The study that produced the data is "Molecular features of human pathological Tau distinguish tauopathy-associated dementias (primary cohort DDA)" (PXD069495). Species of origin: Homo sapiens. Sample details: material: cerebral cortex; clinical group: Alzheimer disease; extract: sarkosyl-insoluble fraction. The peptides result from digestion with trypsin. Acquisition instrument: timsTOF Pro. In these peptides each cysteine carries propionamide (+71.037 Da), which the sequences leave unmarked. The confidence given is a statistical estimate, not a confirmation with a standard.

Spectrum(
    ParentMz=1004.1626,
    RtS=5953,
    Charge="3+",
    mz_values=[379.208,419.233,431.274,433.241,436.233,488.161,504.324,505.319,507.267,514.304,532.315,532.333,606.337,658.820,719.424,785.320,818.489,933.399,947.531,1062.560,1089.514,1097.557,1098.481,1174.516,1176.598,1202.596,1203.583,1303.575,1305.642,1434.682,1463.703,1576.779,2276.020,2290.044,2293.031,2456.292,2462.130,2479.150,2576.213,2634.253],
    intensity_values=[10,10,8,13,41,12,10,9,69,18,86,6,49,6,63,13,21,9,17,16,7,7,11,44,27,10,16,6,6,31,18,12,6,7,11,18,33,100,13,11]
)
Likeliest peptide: ITAFVPNDGCLNFIEENDEVLVAGFGR, probability 99%
Chemical formula: C134H204N34O43S | Error: +3.9 ppm | Share of listed intensity explained: 75% | Species: Homo sapiens | Measured neutral mass: 3009.466 Da | Order not fixed by the main ion series: I1-F4, P6-C10, N12-F13, F25-R27
Peak identities: 379.208 y3 | 433.241 b4 | 436.233 y4 | 488.161 EEND internal | 507.267 y5 | 514.304 b5-H2O | 532.315 b5 | 606.337 y6 | 719.424 y7 | 818.489 y8 | 947.531 y9 | 1062.560 y10 | 1089.514 b10 | 1176.598 y11 | 1202.596 b11 | 1305.642 y12 | 1434.682 y13 | 1463.703 b13 | 1576.779 b14 | 2462.130 y22-NH3 | 2479.150 y22